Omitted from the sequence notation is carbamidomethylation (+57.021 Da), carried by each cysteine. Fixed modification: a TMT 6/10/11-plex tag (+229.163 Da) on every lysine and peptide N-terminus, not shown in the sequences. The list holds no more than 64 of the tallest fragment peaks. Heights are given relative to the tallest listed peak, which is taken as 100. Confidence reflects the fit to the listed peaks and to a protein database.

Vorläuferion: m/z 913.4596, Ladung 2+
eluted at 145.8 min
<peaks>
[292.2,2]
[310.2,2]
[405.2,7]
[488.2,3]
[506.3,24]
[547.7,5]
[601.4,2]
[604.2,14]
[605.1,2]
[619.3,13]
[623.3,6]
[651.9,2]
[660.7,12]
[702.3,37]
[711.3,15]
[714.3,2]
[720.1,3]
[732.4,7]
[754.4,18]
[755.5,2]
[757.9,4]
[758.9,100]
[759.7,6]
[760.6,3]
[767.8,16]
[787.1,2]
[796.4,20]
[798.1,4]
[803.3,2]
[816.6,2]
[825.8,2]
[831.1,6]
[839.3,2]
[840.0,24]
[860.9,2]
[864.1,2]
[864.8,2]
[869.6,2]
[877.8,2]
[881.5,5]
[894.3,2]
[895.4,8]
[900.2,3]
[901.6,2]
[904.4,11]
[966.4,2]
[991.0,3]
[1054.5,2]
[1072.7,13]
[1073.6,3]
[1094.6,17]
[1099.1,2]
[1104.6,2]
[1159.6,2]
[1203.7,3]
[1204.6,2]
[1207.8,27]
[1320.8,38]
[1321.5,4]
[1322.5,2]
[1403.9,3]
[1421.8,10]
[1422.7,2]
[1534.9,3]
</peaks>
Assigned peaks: 292.2 y(3) | 405.2 y(4) | 506.3 y(5) | 601.4 y(6)-H2O | 619.3 y(6) | 623.3 b(3) | 732.4 y(7) | 754.4 b(4) | 755.5 b(4) 13C | 904.4 precursor-H2O++ | 966.4 b(6) | 1054.5 y(11)-H2O | 1072.7 y(11) | 1073.6 y(11) 13C | 1094.6 b(8) | 1203.7 y(12) | 1204.6 y(12) 13C | 1207.8 b(9) | 1320.8 b(10) | 1403.9 b(11)-H2O | 1421.8 b(11) | 1422.7 b(11) 13C | 1534.9 b(12)
Candidates:
1) TYEMPDGAIITLGSE [0.99]
Precursor mass error: +1.5 ppm | Bond coverage: 8 of 14 | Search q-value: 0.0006 | Protein match: Actin 2 (PAPYR_5869, A0ABQ8UGT6) | Residues: 326-340 | Species: Paratrimastix pyriformis | Precursor neutral mass: 1824.905 Da | Peptide ends: one end was not made by the enzyme | Residues whose order the peaks leave open: T1-E3, P5-D6, G7-A8, G13-E15

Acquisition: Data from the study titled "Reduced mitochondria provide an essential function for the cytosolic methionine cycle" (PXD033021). Sample from Paratrimastix pyriformis. Digestion was done with trypsin. The mass spectrometer used was Orbitrap Fusion, with CID as the fragmentation method. Fragment masses are of low resolution, good to about 0.5 m/z.